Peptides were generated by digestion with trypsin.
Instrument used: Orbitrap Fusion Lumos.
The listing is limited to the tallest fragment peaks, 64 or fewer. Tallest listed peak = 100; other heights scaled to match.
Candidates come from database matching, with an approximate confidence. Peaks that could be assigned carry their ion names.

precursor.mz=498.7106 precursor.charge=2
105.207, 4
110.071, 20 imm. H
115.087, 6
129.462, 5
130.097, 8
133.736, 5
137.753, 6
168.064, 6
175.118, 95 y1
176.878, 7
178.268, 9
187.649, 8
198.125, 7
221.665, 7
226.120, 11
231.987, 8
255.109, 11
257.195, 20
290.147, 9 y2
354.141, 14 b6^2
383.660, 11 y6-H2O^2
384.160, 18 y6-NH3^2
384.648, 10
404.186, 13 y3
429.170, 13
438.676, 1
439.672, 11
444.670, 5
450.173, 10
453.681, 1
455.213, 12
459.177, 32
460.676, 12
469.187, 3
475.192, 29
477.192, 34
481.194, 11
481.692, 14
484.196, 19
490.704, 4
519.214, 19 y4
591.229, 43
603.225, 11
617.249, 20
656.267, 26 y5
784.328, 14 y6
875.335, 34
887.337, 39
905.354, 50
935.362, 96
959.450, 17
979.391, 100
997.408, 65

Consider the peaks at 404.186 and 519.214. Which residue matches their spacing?
That is a gap of 115.028, so it matches aspartate (D) (residue mass 115.027).

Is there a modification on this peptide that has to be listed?
No modification to report.

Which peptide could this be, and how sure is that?
DPQHDNDR
Assignment confidence: near certain, 99%
Could also be: none close

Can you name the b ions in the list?
b6.

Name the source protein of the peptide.
Cytochrome b-c1 complex subunit Rieske, mitochondrial (g.17934, A0A1B6H430, Cuerna arida), residues 134 to 141.